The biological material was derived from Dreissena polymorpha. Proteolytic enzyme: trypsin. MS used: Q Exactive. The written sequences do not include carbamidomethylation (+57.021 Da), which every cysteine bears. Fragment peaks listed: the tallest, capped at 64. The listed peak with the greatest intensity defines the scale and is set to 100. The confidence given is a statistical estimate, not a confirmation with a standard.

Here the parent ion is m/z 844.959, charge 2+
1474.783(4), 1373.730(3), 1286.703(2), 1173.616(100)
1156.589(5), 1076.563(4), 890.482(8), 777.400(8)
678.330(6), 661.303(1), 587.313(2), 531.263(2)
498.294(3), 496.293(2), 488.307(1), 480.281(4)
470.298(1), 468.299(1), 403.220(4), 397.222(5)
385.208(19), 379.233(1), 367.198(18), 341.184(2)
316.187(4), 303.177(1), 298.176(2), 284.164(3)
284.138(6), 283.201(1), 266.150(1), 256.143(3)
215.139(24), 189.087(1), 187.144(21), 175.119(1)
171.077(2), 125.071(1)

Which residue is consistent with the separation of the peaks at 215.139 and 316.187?
Here the gap is 101.048, a match for threonine (T) with its residue mass of 101.048.

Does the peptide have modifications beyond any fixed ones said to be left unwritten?
None.

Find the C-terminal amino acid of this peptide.
Arginine, i.e. R.

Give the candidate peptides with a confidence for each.
* TITSIPWIVFNNQR, probability 99%

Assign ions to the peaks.
  171.077 internal-TS-H2O
  175.119 y1
  187.144 a2
  189.087 internal-TS
  215.139 b2
  256.143 internal-PW-CO
  284.138 internal-PW
  298.176 b3-H2O
  303.177 y2
  316.187 b3
  385.208 b4-H2O
  397.222 internal-IPW
  403.220 b4
  496.293 internal-PWIV
  498.294 b5-H2O
  531.263 y4
  587.313 y9++
  661.303 y5-NH3
  678.330 y5
  777.400 y6
  890.482 y7
  1076.563 y8
  1156.589 y9-NH3
  1173.616 y9
  1286.703 y10
  1373.730 y11
  1474.783 y12